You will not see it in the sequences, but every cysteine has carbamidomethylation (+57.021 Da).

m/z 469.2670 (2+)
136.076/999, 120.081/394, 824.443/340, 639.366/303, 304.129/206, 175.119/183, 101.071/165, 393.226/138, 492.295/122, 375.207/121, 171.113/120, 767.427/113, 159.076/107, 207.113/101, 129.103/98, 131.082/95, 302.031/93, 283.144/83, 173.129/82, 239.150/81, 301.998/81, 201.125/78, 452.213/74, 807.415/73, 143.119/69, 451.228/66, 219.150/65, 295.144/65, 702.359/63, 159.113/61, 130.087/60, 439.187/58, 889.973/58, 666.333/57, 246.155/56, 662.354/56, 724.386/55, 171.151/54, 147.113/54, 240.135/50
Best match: IGQFVFAR [99%]
Modified residues: none
Elemental formula: C45H68N12O10
Calculated mass: 936.5181 Da
Precursor error: +1.4 ppm
Explained intensity: 42%
Cleavages seen: 7 of 7
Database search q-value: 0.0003
Source protein: L-aminoadipate-semialdehyde dehydrogenase-phosphopantetheinyl transferase (AASDHPPT, Q9NRN7)
Taxon: Homo sapiens
Precursor neutral mass: 936.519 Da
Fragment assignments:
120.081  F immonium
824.443  y7+
639.366  y5+
175.119  y1+
101.071  Q immonium
393.226  y3+
492.295  y4+
375.207  int(QFV)
171.113  b2+
767.427  y6+
807.415  y7-NH3+
143.119  a2+
246.155  y2+

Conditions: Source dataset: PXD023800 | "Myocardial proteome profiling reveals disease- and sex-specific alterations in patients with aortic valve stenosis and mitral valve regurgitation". The origin of the sample is Homo sapiens. Sample conditions: run type: pooled QC; method: Q Exactive HF-X, label-free data-dependent acquisition, unfractionated. The protease used was trypsin. Frag. method: HCD.